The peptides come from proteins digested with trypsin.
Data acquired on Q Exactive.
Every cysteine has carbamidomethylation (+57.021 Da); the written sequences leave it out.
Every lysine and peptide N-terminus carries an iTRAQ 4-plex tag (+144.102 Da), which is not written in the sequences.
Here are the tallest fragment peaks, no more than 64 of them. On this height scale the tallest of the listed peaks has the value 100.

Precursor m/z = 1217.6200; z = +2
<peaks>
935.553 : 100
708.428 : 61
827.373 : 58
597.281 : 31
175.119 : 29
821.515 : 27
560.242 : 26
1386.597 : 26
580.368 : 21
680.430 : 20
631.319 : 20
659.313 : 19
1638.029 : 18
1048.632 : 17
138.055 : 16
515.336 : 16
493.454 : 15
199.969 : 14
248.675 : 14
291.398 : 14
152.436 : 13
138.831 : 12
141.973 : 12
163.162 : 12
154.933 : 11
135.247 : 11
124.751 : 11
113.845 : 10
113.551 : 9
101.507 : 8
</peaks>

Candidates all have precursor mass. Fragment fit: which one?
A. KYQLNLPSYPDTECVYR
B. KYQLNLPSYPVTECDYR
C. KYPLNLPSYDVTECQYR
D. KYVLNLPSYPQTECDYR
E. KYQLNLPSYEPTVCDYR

KYQLNLPSYPDTECVYR, labeled A.

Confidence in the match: 0.99
Fragment assignments:
- 175.119: y1
- 580.368: b2
- 597.281: y4
- 680.430: a3
- 708.428: b3
- 821.515: b4
- 827.373: y6
- 935.553: b5
- 1048.632: b6
- 1386.597: y11